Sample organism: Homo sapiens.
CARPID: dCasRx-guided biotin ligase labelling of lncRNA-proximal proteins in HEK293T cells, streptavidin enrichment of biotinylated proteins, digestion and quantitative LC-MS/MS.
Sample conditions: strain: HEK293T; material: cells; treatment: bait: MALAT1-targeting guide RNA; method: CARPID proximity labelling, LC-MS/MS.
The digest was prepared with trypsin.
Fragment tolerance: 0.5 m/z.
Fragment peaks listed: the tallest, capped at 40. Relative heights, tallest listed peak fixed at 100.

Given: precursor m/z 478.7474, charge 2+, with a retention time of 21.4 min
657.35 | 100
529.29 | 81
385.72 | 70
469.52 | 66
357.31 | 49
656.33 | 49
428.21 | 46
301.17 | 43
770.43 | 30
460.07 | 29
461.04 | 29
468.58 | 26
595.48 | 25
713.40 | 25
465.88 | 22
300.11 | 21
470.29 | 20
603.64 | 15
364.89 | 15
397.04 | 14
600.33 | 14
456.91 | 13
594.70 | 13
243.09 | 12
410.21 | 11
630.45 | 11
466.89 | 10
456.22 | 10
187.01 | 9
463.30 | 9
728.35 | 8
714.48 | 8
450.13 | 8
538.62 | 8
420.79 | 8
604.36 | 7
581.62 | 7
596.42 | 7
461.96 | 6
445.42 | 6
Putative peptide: GQ[Deamidated]IGAPMPGK (near certain)
Molecular formula: C41H69N11O13S
Error: +0.6 ppm
Matched intensity: 62%
Bonds covered: 6 of 9
Protein match: Pyruvate carboxylase, mitochondrial (PC, P11498)
Organism: Homo sapiens
Identified fragments:
657.35 | 100 (y7+)
529.29 | 81 (y5+)
385.72 | 70 (y8++)
469.52 | 66 (parent-H2O++)
357.31 | 49 (b4+)
656.33 | 49 (b7+)
428.21 | 46 (b5+)
301.17 | 43 (y3+)
770.43 | 30 (y8+)
460.07 | 29 (?)
461.04 | 29 (?)
468.58 | 26 (?)
595.48 | 25 (?)
713.40 | 25 (?)
465.88 | 22 (?)
300.11 | 21 (b3+)
470.29 | 20 (?)
603.64 | 15 (?)
364.89 | 15 (?)
397.04 | 14 (?)
600.33 | 14 (y6+)
456.91 | 13 (?)
594.70 | 13 (?)
243.09 | 12 (?)
410.21 | 11 (b5-H2O+)
630.45 | 11 (?)
466.89 | 10 (?)
456.22 | 10 (?)
187.01 | 9 (b2+)
463.30 | 9 (?)
728.35 | 8 (?)
714.48 | 8 (?)
450.13 | 8 (y9++)
538.62 | 8 (?)
420.79 | 8 (?)
604.36 | 7 (?)
581.62 | 7 (?)
596.42 | 7 (?)
461.96 | 6 (?)
445.42 | 6 (?)